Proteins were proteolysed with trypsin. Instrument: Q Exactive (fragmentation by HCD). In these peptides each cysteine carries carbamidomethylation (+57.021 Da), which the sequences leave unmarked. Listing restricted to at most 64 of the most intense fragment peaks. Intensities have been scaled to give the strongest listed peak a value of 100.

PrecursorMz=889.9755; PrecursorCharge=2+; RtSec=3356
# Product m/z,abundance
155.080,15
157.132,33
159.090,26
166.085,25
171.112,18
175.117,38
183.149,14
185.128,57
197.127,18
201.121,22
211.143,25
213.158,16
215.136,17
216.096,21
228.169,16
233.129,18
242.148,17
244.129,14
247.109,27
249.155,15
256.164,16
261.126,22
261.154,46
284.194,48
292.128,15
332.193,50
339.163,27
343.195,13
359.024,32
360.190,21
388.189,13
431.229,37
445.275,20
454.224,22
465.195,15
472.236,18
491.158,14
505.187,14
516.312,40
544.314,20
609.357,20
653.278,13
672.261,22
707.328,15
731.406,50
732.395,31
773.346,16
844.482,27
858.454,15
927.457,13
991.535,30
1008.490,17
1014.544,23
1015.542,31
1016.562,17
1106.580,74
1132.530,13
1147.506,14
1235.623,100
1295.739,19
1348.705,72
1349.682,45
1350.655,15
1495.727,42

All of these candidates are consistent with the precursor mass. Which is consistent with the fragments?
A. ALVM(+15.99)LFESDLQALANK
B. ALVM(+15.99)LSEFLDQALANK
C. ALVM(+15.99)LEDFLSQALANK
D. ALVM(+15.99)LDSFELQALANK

Selected: C, ALVM(+15.99)LEDFLSQALANK.

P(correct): 99%
What each peak is: 261.154: y2+ | 332.193: y3+ | 445.275: y4+ | 516.312: y5+ | 731.406: y7+ | 844.482: y8+ | 1106.580: y10+ | 1235.623: y11+ | 1348.705: y12+ | 1495.727: y13+ | 185.128: b2+ | 284.194: b3+ | 431.229: b4+ | 544.314: b5+ | 244.129: y2-NH3+ | 609.357: b6-CH4SO+ | 157.132: a2+ | 201.121: LS internal | 213.158: LV internal | 216.096: SQ internal | 233.129: M(+15.99)L-CO internal | 247.109: VM(+15.99) internal | 256.164: ALA internal | 261.126: M(+15.99)L internal